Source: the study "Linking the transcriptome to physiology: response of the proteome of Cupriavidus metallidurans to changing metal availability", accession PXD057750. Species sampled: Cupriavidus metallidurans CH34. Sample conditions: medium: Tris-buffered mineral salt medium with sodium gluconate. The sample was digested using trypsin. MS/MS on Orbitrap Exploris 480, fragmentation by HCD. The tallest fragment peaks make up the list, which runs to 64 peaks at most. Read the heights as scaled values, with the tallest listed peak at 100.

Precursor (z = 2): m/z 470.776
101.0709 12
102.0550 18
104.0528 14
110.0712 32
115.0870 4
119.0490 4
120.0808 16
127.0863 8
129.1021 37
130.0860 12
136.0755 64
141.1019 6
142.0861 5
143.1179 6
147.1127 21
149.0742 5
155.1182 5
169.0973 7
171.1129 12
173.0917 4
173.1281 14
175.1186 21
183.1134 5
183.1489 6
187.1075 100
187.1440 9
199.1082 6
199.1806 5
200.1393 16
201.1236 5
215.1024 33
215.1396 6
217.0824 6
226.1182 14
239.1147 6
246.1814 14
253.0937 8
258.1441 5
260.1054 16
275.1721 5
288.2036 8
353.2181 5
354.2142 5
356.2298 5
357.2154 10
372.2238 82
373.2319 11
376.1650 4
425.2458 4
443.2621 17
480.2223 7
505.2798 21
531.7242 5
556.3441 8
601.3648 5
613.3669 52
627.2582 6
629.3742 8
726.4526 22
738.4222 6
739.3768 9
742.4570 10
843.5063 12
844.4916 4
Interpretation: DVIGLAPGAK [near certain]
Mods: none; Intensity explained: 47%; Cleavages seen: 7 of 9; Neutral mass: 939.537 Da; Residues whose order the peaks leave open: D1-V2, G8-A9
Ions assigned:
129.1021  y1-H2O
130.0860  y1-NH3
147.1127  y1
187.1075  a2
200.1393  y2-H2O
201.1236  y2-NH3
215.1024  b2
226.1182  APG internal
258.1441  y3-NH3
275.1721  y3
354.2142  y4-H2O
372.2238  y4
443.2621  y5
556.3441  y6
613.3669  y7
726.4526  y8